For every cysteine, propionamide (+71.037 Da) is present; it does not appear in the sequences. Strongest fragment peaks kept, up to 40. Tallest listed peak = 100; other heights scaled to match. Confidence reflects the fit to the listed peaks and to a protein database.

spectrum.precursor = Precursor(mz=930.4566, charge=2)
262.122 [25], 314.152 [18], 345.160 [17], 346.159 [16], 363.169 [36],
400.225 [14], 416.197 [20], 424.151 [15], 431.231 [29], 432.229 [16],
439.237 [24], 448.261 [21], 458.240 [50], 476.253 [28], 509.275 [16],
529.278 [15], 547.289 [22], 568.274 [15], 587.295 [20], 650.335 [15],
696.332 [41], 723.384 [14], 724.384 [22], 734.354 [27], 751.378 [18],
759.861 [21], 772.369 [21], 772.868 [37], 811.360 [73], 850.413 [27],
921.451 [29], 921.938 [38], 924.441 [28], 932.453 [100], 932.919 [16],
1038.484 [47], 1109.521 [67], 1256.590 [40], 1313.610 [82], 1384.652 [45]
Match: FNTLAGFANIDQETYR
Confidence: near certain
PTMs: none
Mass error: +7.3 ppm
Cleavages seen: 12 of 15
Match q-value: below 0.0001
Species: Homo sapiens
Measured neutral mass: 1858.899 Da
Cleavage: one end was not made by the enzyme
Assignments: 262.122 b2 | 345.160 b3-18 | 363.169 b3 | 439.237 y3 | 458.240 b4-18 | 476.253 b4 | 529.278 b5-18 | 547.289 b5 | 568.274 y4 | 696.332 y5 | 723.384 a7 | 734.354 b7-17 | 751.378 b7 | 811.360 y6 | 921.451 precursor-18^2 | 921.938 precursor-17^2 | 924.441 y7 | 1038.484 y8 | 1109.521 y9 | 1256.590 y10 | 1313.610 y11 | 1384.652 y12

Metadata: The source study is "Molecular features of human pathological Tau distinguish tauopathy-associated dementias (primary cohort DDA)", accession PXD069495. The biological material was derived from Homo sapiens. Conditions of this sample: material: cerebral cortex; clinical group: chronic traumatic encephalopathy; extract: sarkosyl-insoluble fraction. The peptides result from digestion with trypsin. Measurements were performed with timsTOF Pro as the instrument.